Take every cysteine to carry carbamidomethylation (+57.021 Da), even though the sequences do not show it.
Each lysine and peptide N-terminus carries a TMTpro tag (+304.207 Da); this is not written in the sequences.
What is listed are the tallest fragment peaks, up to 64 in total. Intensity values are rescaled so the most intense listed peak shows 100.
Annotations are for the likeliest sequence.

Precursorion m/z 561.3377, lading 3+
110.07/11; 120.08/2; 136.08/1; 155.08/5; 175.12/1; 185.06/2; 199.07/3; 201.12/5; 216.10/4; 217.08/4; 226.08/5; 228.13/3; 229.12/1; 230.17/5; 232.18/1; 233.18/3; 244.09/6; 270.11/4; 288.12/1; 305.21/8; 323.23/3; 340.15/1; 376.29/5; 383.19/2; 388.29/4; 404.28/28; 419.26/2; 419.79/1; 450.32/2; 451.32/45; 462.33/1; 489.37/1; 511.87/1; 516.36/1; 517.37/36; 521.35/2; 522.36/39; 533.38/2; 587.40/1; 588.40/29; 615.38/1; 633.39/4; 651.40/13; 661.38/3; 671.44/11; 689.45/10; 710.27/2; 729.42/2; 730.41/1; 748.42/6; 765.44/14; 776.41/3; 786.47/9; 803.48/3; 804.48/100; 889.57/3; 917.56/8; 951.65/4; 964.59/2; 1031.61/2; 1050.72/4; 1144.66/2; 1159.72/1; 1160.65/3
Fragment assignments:
199.07 → int(TD-H2O)
201.12 → int(DI-CO)
216.10 → int(NE-CO)
217.08 → int(TD)
226.08 → int(NE-H2O)
228.13 → int(IN)
229.12 → int(DI)
244.09 → int(NE)
270.11 → int(ATD-H2O)
288.12 → int(ATD)
305.21 → tag ion
376.29 → a1+
404.28 → b1+
451.32 → y1+
489.37 → a2+
517.37 → b2+
522.36 → y2+
588.40 → b3+
633.39 → y3-H2O+
651.40 → y3+
671.44 → b4-H2O+
689.45 → b4+
748.42 → y4-NH3+
765.44 → y4+
786.47 → b5-H2O+
804.48 → b5+
889.57 → a6+
917.56 → b6+
1031.61 → b7+
1160.65 → b8+
Top hit: VIATDINEAK
Probability correct: 99%
PTMs: only the fixed ones; Intensity explained: 83%; Backbone bonds with an ion: 9 of 9; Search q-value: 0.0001; Protein: Dehydrogenase/reductase SDR family member 6 (Bdh2, D4A1J4); Species: Rattus norvegicus; Measured neutral mass: 1680.991 Da; Order not fixed by the main ion series: none

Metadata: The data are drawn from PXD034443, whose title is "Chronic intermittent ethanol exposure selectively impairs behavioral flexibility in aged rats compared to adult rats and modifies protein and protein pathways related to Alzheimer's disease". Species sampled: Rattus norvegicus. Sample conditions: material: hippocampus; time: aged (70 weeks old at start); tmt mix: ethanol gavage and water gavage rats; fraction: 3. The proteins underwent trypsin digestion. MS/MS acquired on Q Exactive HF.